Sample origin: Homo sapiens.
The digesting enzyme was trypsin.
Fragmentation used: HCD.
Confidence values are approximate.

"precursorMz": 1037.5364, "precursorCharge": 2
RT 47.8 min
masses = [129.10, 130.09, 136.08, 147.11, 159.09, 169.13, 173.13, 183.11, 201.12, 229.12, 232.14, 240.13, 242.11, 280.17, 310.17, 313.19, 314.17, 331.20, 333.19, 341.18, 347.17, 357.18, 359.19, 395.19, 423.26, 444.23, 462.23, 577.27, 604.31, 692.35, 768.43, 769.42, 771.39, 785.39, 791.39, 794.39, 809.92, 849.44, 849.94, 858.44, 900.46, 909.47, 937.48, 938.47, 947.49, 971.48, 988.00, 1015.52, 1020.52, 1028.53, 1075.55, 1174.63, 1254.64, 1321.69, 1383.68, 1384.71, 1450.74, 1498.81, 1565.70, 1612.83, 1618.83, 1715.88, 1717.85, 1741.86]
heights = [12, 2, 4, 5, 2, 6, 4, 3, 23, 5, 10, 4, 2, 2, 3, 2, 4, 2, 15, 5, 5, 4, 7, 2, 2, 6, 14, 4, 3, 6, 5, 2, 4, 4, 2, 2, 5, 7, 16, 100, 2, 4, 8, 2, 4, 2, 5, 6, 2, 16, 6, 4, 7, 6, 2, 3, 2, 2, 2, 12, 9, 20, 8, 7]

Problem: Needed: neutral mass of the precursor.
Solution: 2073.058 Da, i.e. (m/z − 1.00728) × 2.

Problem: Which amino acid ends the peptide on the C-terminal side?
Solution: Lysine [K].

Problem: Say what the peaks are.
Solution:
- y1 +K, 147.11
- y7, 791.39
- y8 +R, 947.49
- y9 +Q, 1075.55
- y10 +V, 1174.63
- y11 +F, 1321.69
- y12 +E, 1450.74
- y14 +PA, 1618.83
- y14++, 809.92
- y15 +P, 1715.88
- y15++, 858.44
- y17++ +GT, 937.48
- y18++ +T, 988.00
- b2 +VT, 201.12
- b9, 900.46
- y1-H2O, 129.10
- y1-NH3, 130.09
- y15-H2O++, 849.44
- y15-NH3++, 849.94
- b2-H2O, 183.11
- b3-H2O, 240.13
- a2, 173.13
- precursor-H2O++, 1028.53

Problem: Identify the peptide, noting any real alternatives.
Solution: VTGTPPAEFVQRLQ(deam)SDEAK - strong, 90%

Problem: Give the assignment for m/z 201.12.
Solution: Peak m/z 201.12 -> b2: the first 2 residues (VT), charge 1+.